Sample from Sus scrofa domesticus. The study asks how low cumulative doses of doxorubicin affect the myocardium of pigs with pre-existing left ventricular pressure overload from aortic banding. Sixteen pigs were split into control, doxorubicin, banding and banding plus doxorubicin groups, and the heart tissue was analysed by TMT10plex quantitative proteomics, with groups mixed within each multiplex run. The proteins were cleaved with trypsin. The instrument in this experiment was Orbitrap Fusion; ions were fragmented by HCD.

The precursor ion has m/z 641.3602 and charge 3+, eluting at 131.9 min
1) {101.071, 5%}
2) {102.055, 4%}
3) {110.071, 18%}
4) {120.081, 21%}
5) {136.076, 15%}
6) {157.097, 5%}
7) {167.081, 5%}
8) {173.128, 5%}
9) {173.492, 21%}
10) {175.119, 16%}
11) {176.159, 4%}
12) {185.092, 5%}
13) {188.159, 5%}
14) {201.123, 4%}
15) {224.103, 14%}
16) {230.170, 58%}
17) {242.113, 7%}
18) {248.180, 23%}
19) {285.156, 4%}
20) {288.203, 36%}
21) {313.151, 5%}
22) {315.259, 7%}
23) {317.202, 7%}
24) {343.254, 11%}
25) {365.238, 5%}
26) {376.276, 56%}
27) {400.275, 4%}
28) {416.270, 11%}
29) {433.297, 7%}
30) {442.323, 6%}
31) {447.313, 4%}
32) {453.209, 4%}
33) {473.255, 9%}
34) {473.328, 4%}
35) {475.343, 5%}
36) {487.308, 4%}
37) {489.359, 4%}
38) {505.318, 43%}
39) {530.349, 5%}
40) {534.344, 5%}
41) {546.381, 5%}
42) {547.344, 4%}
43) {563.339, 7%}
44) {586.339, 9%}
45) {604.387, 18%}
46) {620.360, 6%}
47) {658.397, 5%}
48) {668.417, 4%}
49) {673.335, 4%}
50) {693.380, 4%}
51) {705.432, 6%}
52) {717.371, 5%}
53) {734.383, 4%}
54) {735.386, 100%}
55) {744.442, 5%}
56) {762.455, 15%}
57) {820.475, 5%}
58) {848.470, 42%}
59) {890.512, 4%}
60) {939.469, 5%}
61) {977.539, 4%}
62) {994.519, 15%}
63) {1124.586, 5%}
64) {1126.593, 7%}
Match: [TMT6plex]-SVFGDLPSGAGTVEK[TMT6plex]
Estimated probability: 99%
Mods: a TMT 6/10/11-plex tag on the N-terminus and a TMT 6/10/11-plex tag on K15 | Chemical formula: C80[13C]8H142N18[15N]2O27 | Calculated monoisotopic mass: 1921.0562 Da | Mass error: +1.3 ppm | Matched intensity: 61% | Bond coverage: 13 of 14 | Measured neutral mass: 1921.059 Da | Order not shown by the fragments: G9-A10
Fragment assignments: 376.276: y1, 505.318: y2, 604.387: y3, 705.432: y4, 762.455: y5, 890.512: y7, 977.539: y8, 317.202: b1, 416.270: b2, 563.339: b3, 620.360: b4, 735.386: b5, 848.470: b6, 487.308: y2-H2O, 744.442: y5-H2O, 717.371: b5-H2O, 820.475: a6, 157.097: internal PS-CO, 167.081: internal PS-H2O, 173.128: internal TV-CO, 185.092: internal PS, 201.123: internal TV, 224.103: internal PSG-H2O, 242.113: internal PSG, 313.151: internal PSGA, 102.055: imm(E), 120.081: imm(F), 230.170: whole tag